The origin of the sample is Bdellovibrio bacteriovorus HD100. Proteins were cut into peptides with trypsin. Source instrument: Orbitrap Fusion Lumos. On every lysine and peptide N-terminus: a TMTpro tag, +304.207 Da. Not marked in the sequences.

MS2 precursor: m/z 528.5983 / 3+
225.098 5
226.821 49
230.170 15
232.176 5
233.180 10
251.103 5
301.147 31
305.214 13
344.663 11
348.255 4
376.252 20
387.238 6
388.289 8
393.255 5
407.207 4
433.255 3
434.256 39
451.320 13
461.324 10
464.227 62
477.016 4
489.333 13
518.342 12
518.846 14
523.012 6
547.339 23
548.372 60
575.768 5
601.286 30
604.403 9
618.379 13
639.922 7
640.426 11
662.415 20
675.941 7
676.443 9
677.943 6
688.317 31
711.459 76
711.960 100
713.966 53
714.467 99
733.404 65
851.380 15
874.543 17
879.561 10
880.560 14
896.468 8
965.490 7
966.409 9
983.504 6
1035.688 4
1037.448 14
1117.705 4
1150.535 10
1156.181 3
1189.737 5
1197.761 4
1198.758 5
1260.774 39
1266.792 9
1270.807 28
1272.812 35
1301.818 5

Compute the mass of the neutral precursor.
Evaluating 3 × (m/z − 1.00728) gives 1582.773 Da.

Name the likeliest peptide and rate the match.
EIADYSHGMTR 0.99

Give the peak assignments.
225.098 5 unknown
226.821 49 unknown
230.170 15 unknown
232.176 5 unknown
233.180 10 unknown
251.103 5 unknown
301.147 31 y5++
305.214 13 cleaved tag
344.663 11 y6++
348.255 4 unknown
376.252 20 unknown
387.238 6 unknown
388.289 8 unknown
393.255 5 unknown
407.207 4 y3
433.255 3 unknown
434.256 39 b1
451.320 13 unknown
461.324 10 unknown
464.227 62 y4
477.016 4 unknown
489.333 13 unknown
518.342 12 unknown
518.846 14 unknown
523.012 6 unknown
547.339 23 b2
548.372 60 unknown
575.768 5 y10++
601.286 30 y5
604.403 9 unknown
618.379 13 b3
639.922 7 unknown
640.426 11 unknown
662.415 20 unknown
675.941 7 unknown
676.443 9 unknown
677.943 6 unknown
688.317 31 y6
711.459 76 unknown
711.960 100 unknown
713.966 53 unknown
714.467 99 unknown
733.404 65 b4
851.380 15 y7
874.543 17 unknown
879.561 10 unknown
880.560 14 unknown
896.468 8 b5
965.490 7 b6-H2O
966.409 9 y8
983.504 6 b6
1035.688 4 unknown
1037.448 14 y9
1117.705 4 unknown
1150.535 10 y10
1156.181 3 unknown
1189.737 5 unknown
1197.761 4 unknown
1198.758 5 unknown
1260.774 39 unknown
1266.792 9 unknown
1270.807 28 unknown
1272.812 35 unknown
1301.818 5 unknown